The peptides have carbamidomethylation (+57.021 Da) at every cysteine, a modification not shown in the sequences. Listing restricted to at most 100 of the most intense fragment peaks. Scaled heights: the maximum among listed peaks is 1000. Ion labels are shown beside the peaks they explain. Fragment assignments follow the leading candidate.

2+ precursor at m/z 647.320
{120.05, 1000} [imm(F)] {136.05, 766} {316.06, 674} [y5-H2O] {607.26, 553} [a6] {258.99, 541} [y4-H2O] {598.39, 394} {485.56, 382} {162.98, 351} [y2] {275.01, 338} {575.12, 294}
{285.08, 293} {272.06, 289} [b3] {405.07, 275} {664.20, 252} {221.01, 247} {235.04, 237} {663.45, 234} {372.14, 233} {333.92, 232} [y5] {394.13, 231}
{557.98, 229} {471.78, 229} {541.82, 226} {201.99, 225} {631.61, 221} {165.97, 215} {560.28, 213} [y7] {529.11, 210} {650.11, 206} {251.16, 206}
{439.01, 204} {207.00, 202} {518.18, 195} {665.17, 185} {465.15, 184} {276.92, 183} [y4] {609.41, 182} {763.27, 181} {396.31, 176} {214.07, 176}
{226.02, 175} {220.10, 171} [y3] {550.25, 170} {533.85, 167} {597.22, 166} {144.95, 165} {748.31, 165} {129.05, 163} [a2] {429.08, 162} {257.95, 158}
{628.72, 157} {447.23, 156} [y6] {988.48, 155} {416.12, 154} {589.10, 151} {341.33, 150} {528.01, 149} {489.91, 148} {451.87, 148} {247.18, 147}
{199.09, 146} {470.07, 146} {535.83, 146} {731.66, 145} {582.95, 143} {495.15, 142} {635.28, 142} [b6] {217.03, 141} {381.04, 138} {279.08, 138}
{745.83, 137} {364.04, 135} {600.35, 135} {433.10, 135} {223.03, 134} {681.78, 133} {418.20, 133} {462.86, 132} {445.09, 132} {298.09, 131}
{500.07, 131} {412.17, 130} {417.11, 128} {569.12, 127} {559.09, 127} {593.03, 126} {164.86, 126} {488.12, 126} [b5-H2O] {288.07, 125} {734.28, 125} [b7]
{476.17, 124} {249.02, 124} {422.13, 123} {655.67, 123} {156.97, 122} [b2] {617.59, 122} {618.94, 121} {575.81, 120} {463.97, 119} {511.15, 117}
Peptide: VGDFSEVLIGGGSG
ID confidence: 99%
PTMs: none | Calculated mass: 1292.6248 Da | Share of listed intensity explained: 25% | Bond coverage: 9 of 13 | Precursor neutral mass: 1292.625 Da | Cleavage: one end was not made by the enzyme | Order not fixed by the main ion series: V1-G2, F4-E6, S13-G14

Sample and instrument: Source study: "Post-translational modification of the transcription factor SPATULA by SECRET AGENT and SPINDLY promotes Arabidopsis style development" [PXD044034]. The sample under study is from Arabidopsis thaliana. Recorded for this sample: material: inflorescence. The peptides result from digestion with trypsin. Acquisition: HCD on Orbitrap Fusion. Fragment masses are of low resolution, good to about 0.5 m/z.